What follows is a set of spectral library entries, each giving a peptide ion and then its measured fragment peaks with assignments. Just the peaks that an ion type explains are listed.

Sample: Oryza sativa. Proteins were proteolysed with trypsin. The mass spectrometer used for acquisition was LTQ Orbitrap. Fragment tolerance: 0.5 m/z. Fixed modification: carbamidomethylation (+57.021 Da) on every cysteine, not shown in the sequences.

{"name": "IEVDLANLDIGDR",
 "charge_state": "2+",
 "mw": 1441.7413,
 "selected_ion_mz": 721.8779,
 "m_z": [460.0,570.0,575.1,688.4,712.7,802.3,868.3,983.4,1200.7],
 "h": [33,33,60,100,32,67,39,62,28],
 "label": ["y4+","b5+","y5+","y6+","p-H2O++","y7+","b8+","b9+","y11+"]}
Certainty: confident, 99%